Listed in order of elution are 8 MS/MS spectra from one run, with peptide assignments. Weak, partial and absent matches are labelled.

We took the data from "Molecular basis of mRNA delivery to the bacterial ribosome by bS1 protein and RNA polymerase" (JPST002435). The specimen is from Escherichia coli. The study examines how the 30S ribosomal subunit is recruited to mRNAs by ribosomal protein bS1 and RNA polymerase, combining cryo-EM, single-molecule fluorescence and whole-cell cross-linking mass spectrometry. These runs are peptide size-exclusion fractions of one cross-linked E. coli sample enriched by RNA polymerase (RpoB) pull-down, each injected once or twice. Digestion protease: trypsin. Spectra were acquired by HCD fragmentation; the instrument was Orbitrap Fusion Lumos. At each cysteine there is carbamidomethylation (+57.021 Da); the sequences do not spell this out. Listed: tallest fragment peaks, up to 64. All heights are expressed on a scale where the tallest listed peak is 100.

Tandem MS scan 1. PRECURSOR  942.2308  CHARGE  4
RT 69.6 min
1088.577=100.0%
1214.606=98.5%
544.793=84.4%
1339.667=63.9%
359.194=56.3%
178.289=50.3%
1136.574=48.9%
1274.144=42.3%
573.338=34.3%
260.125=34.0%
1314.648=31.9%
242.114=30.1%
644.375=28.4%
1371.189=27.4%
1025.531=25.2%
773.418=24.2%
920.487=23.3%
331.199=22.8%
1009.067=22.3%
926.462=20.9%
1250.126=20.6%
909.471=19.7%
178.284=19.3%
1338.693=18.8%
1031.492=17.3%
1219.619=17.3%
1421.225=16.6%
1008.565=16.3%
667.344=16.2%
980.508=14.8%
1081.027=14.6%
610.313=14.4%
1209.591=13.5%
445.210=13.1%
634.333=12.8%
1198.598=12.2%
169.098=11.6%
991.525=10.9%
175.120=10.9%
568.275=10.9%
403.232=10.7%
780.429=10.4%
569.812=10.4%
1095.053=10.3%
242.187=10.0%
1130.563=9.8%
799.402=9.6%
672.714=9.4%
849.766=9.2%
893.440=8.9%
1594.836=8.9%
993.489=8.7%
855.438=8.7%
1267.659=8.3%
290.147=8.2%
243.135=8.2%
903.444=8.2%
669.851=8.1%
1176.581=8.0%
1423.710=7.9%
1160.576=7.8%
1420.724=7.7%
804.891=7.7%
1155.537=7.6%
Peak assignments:
mz,ion
1088.58,y10
1214.61,y22++
544.79,y10++
1339.67,b25++
359.19,b4
1136.57,y31+++
1274.14,b24++
573.34,y5
260.13,b3
1314.65,y24++
242.11,b3-H2O
644.38,y6
1371.19,y25++
1025.53,b10
773.42,y7
920.49,y8
331.20,a4
926.46,b9
1250.13,y23++
1338.69,b13
1031.49,y18++
1219.62,y11
1421.23,y26++ iso1
667.34,int PVENQV
1081.03,y19++
610.31,y11++
445.21,int PAFE
169.10,int AP
991.53,y9
175.12,y1
568.28,int PVENQ
403.23,y3
1130.56,y20++
893.44,y16++
1267.66,b12
290.15,y2
243.14,int IE
1423.71,b27++
1420.72,y26++
Putative peptide: TSAVPVENQVIEAPAVVFESQHDVMPAFEAGLLDR (prob. 99%)
Mods: none; Chemical formula: C167H261N43O54S

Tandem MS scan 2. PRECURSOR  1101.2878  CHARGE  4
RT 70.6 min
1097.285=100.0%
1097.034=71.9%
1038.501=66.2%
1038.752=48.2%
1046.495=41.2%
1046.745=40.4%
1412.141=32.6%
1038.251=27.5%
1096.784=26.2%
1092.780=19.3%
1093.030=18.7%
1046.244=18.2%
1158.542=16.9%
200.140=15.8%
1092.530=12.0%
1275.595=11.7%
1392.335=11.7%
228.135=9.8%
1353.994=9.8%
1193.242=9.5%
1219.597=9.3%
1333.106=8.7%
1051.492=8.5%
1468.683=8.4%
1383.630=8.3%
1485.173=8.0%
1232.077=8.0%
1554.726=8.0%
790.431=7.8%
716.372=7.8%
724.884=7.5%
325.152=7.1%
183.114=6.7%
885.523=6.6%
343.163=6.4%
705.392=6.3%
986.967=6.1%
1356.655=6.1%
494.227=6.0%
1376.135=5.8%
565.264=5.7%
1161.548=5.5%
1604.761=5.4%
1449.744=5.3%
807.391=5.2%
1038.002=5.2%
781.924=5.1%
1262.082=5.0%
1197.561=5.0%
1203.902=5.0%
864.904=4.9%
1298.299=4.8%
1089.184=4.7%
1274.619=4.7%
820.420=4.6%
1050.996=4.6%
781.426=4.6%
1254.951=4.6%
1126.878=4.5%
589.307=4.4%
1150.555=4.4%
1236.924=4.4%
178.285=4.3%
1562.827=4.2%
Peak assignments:
mz,ion
1097.29,precursor-NH3++++ iso1
1097.03,precursor-NH3++++
1412.14,y25++
1096.78,precursor-H2O++++
1158.54,y20++
200.14,a2
1275.60,y22++
1392.34,y38+++
228.14,b2
1353.99,y37+++
1219.60,y11
1333.11,y23++
1051.49,y18++ iso1
1468.68,y26++
1383.63,y24++
1232.08,y21++
1554.73,y28++
790.43,b15++
724.88,b14-H2O++
325.15,b3-H2O
343.16,b3
705.39,y6
986.97,y17++
1356.66,y12
494.23,b5-NH3
565.26,b6-NH3
1449.74,b14-NH3
807.39,y14++
781.92,b15-NH3++
864.90,y15++
820.42,y7
1051.00,y18++
781.43,b15-H2O++
589.31,b11-H2O++
1562.83,b15-NH3
Putative peptide: QVDPAALTVHYVTALGTDSFSQQMLDAWHGENVDTSLTQR (prob. 90%)
Mods: none; Chemical formula: C191H293N53O65S

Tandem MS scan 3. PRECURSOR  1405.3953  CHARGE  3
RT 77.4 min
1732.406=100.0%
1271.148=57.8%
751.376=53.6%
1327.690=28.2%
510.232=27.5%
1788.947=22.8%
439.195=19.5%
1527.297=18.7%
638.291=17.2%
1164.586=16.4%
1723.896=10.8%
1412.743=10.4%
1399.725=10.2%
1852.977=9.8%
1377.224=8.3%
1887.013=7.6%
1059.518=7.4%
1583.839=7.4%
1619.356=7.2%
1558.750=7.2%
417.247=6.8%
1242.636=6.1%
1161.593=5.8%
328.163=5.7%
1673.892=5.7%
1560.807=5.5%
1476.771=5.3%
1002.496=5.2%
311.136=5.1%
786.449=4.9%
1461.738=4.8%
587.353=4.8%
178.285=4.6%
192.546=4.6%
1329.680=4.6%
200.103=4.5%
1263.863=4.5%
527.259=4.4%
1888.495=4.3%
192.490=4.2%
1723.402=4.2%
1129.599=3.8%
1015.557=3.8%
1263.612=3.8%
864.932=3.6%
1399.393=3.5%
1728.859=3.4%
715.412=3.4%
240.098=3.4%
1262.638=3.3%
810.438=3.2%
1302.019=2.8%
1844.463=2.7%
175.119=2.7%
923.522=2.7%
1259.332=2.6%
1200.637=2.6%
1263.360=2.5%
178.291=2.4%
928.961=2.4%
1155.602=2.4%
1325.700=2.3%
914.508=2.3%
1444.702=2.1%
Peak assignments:
mz,ion
1732.41,y33++
1271.15,y24++
751.38,b7
1327.69,y25++
510.23,b5
1788.95,y34++
439.20,b4
1527.30,y29++
638.29,b6
1164.59,y22++
1723.90,y33-NH3++
1412.74,y27++
1399.73,precursor-NH3+++
1852.98,y35++
1377.22,y26++
1887.01,b18
1059.52,y20++
1583.84,y30++
1619.36,y31++
1558.75,y15
417.25,y3
1242.64,y23++
1161.59,b11
328.16,int QAQ
1673.89,b16
1560.81,b15
1476.77,y28++
1002.50,y19++
311.14,b3
786.45,y7
1461.74,b14
587.35,y5
1329.68,y12
200.10,int QA
1888.50,y36++
1723.40,y33-H2O++
1129.60,y10
1015.56,y9
864.93,y17++
1399.39,precursor-H2O+++
1728.86,y17
715.41,y6
240.10,b2
1262.64,b12
1302.02,y37+++
1844.46,y35-NH3++
175.12,y1
1200.64,y11
928.96,y18++
1325.70,y38+++
914.51,y8
1444.70,y13
Putative peptide: (pyro)-QQAQAQLPEAITQAVIGRPINFQGLGGDEANTQAQGILER (prob. 99%)
Mods: cyclisation to pyroglutamate on the N-terminus; Chemical formula: C181H293N55O61

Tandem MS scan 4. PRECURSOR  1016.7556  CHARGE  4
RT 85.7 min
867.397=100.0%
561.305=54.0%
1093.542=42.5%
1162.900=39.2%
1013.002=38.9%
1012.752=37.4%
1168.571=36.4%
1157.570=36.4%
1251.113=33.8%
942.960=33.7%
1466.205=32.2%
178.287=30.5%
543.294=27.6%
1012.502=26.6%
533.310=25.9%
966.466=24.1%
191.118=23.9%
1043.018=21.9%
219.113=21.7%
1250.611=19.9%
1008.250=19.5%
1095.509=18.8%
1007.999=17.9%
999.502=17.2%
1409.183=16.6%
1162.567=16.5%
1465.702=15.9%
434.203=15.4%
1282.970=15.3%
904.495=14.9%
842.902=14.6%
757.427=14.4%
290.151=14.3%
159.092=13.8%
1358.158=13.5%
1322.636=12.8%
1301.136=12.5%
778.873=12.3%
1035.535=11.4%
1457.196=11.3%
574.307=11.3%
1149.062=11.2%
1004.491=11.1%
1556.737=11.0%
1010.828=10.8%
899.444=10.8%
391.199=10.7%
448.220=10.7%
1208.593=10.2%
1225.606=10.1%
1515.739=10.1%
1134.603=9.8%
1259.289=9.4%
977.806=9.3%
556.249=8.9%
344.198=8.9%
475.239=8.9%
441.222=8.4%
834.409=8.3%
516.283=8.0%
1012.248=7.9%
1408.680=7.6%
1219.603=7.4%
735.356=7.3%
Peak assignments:
mz,ion
867.40,y7
561.31,b6
1093.54,y19++
1013.00,precursor-NH3++++ iso2
1012.75,precursor-NH3++++ iso1
1168.57,y30+++
1157.57,y20++
1251.11,y21++ iso1
942.96,y16++
1466.21,y25++ iso1
543.29,b6-H2O
1012.50,precursor-NH3++++
533.31,a6
966.47,y8
191.12,a2
1043.02,y18++
219.11,b2
1250.61,y21++
1095.51,y9
999.50,y17++
1409.18,y24++ iso1
1465.70,y25++
434.20,y7++
904.50,b9
842.90,y14++
757.43,b8
290.15,b3
159.09,Imm-W
1358.16,y23++
1322.64,y11
1301.14,y22++
778.87,y13++
1035.54,b10
1457.20,y25-NH3++
574.31,int PVFMV
1149.06,y20-NH3++
1556.74,y13
899.44,y15++
391.20,b4
448.22,b5
1208.59,y10
1134.60,b11
556.25,y4
344.20,int PVF
475.24,int PVFM
441.22,y3
1012.25,precursor-H2O++++
1408.68,y24++
735.36,y12++
Putative peptide: AFATGLPVFMVNTNTWQTSLSLQSFNLEVPVDDHER (prob. 99%)
Mods: none; Chemical formula: C182H275N47O57S

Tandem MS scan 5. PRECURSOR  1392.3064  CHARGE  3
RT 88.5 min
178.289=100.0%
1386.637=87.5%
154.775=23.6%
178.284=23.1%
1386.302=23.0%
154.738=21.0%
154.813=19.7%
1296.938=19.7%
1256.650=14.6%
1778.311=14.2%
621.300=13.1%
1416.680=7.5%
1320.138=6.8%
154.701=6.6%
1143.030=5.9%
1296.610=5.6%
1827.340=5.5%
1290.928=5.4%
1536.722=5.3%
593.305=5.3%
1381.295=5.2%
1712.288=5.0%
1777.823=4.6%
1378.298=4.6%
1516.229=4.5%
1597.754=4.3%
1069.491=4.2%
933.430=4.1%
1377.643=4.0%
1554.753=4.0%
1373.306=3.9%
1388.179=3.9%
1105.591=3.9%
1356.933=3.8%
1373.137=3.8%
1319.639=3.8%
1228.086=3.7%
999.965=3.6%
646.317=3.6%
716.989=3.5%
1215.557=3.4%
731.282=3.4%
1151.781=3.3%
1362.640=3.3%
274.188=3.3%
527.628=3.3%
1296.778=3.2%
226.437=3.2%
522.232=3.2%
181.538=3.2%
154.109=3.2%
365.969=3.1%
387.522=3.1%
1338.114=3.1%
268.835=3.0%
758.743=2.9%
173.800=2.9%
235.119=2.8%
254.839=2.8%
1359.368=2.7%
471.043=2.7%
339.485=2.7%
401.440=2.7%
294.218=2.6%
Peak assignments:
mz,ion
1386.64,precursor-NH3+++
1386.30,precursor-H2O+++
1296.94,y33+++ iso1
1256.65,y11
1778.31,y30++ iso1
621.30,b6
1416.68,y12
1320.14,y23++ iso1
1296.61,y33+++
1827.34,y31++
1536.72,y13-NH3
593.31,a6
1712.29,y29++
1777.82,y30++
933.43,y8
1319.64,y23++
646.32,y5
274.19,y2
522.23,b5
Putative peptide: EGTPHVMCAYLYDLAGLFSGFYEHCPILSAENEEVR (prob. 90%)
Mods: only the fixed ones; Chemical formula: C186H272N46O58S3

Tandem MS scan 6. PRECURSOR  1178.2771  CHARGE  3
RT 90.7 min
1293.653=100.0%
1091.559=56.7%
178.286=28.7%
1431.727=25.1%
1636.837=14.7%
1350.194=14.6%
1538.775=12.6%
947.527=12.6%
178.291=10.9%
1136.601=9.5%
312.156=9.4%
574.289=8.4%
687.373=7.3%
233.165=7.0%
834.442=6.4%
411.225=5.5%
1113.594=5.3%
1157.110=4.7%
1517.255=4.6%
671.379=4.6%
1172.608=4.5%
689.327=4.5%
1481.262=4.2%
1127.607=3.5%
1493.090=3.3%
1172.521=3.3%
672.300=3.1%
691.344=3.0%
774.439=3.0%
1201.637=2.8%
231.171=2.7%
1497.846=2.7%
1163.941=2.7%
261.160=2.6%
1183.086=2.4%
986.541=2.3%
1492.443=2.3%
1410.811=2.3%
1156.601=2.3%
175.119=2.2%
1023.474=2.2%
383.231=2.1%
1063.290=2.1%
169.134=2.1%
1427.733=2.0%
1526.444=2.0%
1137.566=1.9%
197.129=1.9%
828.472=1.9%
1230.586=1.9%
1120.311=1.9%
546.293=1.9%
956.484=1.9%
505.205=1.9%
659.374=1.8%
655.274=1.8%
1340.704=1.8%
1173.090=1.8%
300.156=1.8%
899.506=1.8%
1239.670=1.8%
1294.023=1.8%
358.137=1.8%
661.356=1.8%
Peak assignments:
mz,ion
1293.65,y23++
1091.56,y29+++
1431.73,y25++
1636.84,y29++
1350.19,y24++
1538.78,y27++
947.53,b8
1136.60,y20++
312.16,int PVD
574.29,int PVDVY
687.37,int PVDVYI
233.17,a2
834.44,b7
411.23,int PVDV
671.38,b6
1172.61,precursor-NH3+++
1481.26,y26++
774.44,y7
261.16,b2
169.13,int PV-CO
1427.73,b25-H2O++
197.13,int PV
661.36,y6
Putative peptide: FIPVDVYIPGCPPRPEAYMQALMLLQESIGK (prob. 90%)
Mods: only the fixed ones; Chemical formula: C162H254N38O44S3

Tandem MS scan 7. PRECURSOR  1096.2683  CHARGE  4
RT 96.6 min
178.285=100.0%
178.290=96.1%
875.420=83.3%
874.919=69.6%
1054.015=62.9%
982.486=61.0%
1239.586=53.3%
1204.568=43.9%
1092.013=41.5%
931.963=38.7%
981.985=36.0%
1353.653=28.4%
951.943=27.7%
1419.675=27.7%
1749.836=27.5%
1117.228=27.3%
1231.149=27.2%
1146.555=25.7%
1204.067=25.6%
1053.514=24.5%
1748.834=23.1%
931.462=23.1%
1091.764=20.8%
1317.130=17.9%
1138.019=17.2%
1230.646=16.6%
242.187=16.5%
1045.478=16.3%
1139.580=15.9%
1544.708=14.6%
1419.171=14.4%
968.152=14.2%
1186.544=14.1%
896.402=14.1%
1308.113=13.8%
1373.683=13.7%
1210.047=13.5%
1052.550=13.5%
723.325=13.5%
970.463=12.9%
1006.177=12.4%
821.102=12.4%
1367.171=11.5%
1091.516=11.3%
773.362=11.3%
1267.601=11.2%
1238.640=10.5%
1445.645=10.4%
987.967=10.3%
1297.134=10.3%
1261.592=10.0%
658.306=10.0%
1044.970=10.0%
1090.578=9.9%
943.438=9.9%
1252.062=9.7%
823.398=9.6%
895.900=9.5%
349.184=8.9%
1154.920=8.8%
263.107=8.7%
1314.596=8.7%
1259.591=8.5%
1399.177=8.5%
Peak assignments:
mz,ion
875.42,y15++ iso1
874.92,y15++
982.49,y17++ iso1
1092.01,precursor-NH3++++
931.96,y16++ iso1
981.99,y17++
1419.68,y24++
1749.84,y15 iso1
1053.51,b9-H2O
1748.83,y15
931.46,y16++
1091.76,precursor-H2O++++
1139.58,y10
1544.71,b13
1186.54,b10
1373.68,y12
1052.55,y9
723.33,b12++
970.46,b8
1445.65,b12
1252.06,b21-H2O++
823.40,b7
349.18,y3
1314.60,b11
Putative peptide: LHDEISQFTDQMVM(ox)NLADWETLPYDSFSPHQDIISSR (prob. 70%); LHDEISQFTDQMVMNLADW(ox)ETLPYDSFSPHQDIISSR (prob. 20%)

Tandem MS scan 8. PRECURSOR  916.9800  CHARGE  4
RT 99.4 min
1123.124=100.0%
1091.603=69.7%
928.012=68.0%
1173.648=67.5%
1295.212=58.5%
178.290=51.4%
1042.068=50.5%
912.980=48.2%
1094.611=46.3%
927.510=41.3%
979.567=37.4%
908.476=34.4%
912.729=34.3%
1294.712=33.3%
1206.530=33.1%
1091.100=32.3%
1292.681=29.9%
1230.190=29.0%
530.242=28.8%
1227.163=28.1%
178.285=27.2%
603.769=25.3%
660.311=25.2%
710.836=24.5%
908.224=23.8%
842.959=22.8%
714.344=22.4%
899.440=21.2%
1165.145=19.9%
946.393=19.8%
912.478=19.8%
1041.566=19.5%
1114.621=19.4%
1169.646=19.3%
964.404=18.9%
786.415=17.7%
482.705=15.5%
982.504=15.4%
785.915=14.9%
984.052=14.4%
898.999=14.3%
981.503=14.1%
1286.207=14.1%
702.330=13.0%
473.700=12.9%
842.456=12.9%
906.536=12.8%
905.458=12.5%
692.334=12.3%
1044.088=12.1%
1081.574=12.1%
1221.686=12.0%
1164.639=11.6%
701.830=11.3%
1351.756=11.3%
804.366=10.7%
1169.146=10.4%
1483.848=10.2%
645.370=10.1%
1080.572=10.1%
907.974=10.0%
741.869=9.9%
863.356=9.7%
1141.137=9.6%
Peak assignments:
mz,ion
1123.12,y20++
1173.65,y21++
1295.21,y23++ iso1
912.98,precursor-NH3++++ iso1
1094.61,y10
979.57,y17++
912.73,precursor-NH3++++
1294.71,y23++
1206.53,b11
1230.19,y22++
1165.15,y21-NH3++
946.39,b9-H2O
912.48,precursor-H2O++++
1114.62,y20-NH3++
964.40,b9
1286.21,y23-NH3++
1044.09,y18++
1221.69,y22-NH3++
1164.64,y21-H2O++
1483.85,y13
645.37,y6
863.36,b8
Putative peptide: QEASFDGQTLELTGTEFTLLYLLAQHLGQVVSR (prob. 90%)
Mods: none; Chemical formula: C164H258N42O53